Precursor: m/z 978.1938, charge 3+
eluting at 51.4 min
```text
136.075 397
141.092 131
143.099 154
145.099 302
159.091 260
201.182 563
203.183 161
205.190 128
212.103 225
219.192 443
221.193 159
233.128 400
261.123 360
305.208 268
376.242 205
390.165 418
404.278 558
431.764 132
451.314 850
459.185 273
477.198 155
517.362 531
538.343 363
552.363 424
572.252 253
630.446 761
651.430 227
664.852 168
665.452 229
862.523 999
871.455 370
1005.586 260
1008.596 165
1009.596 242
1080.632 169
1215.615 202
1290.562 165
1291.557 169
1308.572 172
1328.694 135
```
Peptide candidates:
1. [iTRAQ8plex]-ALALYRDDEYLNWPAGESLK[iTRAQ8plex]	about even
Neutral mass: 2931.560 Da
Peak labels:
```text
136.075 397 (Imm-Y)
141.092 131 (?)
143.099 154 (?)
145.099 302 (?)
159.091 260 (Imm-W)
201.182 563 (?)
203.183 161 (?)
205.190 128 (?)
212.103 225 (?)
219.192 443 (?)
221.193 159 (?)
233.128 400 (?)
261.123 360 (?)
305.208 268 (?)
376.242 205 (?)
390.165 418 (?)
404.278 558 (?)
431.764 132 (?)
451.314 850 (y1)
459.185 273 (?)
477.198 155 (?)
517.362 531 (?)
538.343 363 (?)
552.363 424 (?)
572.252 253 (?)
630.446 761 (?)
651.430 227 (y3)
664.852 168 (?)
665.452 229 (?)
862.523 999 (?)
871.455 370 (b12(2+))
1005.586 260 (y7)
1008.596 165 (?)
1009.596 242 (?)
1080.632 169 (?)
1215.615 202 (?)
1290.562 165 (?)
1291.557 169 (?)
1308.572 172 (?)
1328.694 135 (?)
```

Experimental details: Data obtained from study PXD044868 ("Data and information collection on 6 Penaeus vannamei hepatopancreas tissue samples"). The biological source of the sample is Penaeus vannamei. Experimental condition: material: hepatopancreas; treatment: white spot syndrome virus infection; time: 12 h post infection. The peptides result from digestion with trypsin. For these measurements the instrument was Q Exactive HF.